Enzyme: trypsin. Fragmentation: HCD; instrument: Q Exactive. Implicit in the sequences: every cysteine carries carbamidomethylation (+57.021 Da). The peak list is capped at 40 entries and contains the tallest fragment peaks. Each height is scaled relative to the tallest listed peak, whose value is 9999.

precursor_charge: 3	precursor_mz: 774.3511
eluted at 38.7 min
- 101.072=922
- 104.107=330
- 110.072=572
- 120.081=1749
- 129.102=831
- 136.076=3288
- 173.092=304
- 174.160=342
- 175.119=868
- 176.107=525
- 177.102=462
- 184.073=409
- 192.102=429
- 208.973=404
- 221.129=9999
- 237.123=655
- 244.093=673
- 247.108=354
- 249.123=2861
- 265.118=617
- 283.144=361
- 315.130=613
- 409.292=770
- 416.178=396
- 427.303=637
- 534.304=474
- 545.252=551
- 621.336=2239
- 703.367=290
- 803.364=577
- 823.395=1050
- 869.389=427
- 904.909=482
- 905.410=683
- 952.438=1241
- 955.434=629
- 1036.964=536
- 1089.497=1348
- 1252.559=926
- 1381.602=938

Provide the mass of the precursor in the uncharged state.
2320.031 Da, which is the difference m/z − 1.00728 multiplied by 3.

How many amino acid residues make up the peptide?
19 amino acid residues.

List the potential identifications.
1) TFYTADQIEYHESDSPVYR - secure, 99%

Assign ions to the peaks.
101.07 [Q immonium], 110.07 [H immonium], 120.08 [F immonium], 136.08 [Y immonium], 173.09 [int TA], 175.12 [y1], 221.13 [a2], 237.12 [int YT-CO], 244.09 [int DQ], 247.11 [int YT-H2O], 249.12 [b2], 265.12 [int YT], 315.13 [int ADQ], 416.18 [int TADQ], 534.30 [y4], 545.25 [y9++], 621.34 [y5], 803.36 [y13-NH3++], 823.40 [y7], 869.39 [y14++], 904.91 [y15++], 905.41 [y15++ isotope], 952.44 [y8], 955.43 [y16++], 1036.96 [y17++], 1089.50 [y9], 1252.56 [y10], 1381.60 [y11]